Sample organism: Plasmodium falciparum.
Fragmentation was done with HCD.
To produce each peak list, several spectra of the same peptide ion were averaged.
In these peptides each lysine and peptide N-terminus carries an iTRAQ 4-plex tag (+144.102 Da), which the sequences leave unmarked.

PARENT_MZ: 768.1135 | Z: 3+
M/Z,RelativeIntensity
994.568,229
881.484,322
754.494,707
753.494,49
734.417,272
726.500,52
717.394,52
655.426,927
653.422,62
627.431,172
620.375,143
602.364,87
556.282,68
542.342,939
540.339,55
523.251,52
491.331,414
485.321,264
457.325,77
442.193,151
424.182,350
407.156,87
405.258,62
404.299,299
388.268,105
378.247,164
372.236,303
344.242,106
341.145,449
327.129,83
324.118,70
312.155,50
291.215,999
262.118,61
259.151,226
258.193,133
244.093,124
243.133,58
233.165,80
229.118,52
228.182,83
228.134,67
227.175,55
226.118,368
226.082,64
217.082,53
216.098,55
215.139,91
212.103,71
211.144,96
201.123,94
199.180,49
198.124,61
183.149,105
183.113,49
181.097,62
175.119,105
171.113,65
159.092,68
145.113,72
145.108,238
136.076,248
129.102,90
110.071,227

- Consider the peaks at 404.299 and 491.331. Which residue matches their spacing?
  The two peaks differ by 87.032; this matches serine (S), residue mass 87.032.

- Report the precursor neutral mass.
  In daltons, 2301.319, from (m/z − 1.00728) × 3.

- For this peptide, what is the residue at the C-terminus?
  Lysine, written K.

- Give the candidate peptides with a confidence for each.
  1. NIIGIVPQDTILFNESIK (99%)

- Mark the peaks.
  145.108 intact tag
171.113 IG internal
183.113 SI-H2O internal
198.124 PQ-CO internal
199.180 II-CO internal
201.123 SI internal
215.139 TI internal
216.098 QD-CO internal
217.082 DT internal
226.118 PQ internal
227.175 II internal
244.093 QD internal
259.151 b1
262.118 FN internal
291.215 y1
341.145 PQD internal
344.242 a2
372.236 b2
404.299 y2
442.193 PQDT internal
457.325 a3
485.321 b3
491.331 y3
542.342 b4
602.364 y4-H2O
620.375 y4
627.431 a5
655.426 b5
717.394 y5-NH3
726.500 a6
734.417 y5
754.494 b6
881.484 y6
994.568 y7

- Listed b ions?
  b1, b2, b3, b4, b5 and b6.

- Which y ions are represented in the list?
  y1, y2, y3, y4, y5, y6 and y7.

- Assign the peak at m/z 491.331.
  The ion observed at m/z 491.331 is y3. It represents the last 3 residues (SIK), charge 1+.